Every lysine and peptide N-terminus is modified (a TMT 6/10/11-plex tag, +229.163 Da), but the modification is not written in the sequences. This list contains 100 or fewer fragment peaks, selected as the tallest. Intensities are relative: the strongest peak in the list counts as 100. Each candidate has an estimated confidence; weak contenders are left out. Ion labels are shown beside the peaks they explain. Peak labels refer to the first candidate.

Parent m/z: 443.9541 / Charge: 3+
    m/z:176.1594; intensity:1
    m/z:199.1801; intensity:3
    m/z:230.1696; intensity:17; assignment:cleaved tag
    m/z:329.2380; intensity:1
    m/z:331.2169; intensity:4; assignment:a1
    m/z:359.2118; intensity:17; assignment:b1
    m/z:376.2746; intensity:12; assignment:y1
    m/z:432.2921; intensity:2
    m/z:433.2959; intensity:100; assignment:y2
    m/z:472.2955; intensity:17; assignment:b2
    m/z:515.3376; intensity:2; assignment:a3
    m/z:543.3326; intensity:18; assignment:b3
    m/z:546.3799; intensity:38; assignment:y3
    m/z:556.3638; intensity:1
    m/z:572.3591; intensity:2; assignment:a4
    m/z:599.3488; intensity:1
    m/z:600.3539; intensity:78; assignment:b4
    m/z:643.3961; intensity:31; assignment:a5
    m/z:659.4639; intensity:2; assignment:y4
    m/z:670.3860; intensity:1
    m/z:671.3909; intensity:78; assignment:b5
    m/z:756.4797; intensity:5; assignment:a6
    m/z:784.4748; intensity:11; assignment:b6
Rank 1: ELAGAIIGK
Conf.: 0.99
Mods: only the fixed ones
Theoretical neutral mass: 1328.8433 Da
Precursor error: -2.1 ppm
Explained intensity: 98%
Backbone bonds with an ion: 8 of 8
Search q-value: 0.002
Observed mass: 1328.840 Da

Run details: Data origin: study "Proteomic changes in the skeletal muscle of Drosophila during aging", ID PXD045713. The sample was sourced from Drosophila melanogaster. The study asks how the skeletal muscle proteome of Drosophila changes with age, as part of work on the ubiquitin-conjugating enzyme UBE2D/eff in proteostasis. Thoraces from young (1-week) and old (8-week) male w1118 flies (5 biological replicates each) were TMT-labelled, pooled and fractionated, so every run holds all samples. The sample: run type: fraction series; strain: w1118; material: thorax (skeletal muscle), male; mixed conditions: age 1 week and 8 weeks; fraction: 2. Digest: trypsin. Fragmentation was carried out by HCD, with Orbitrap Fusion as the instrument.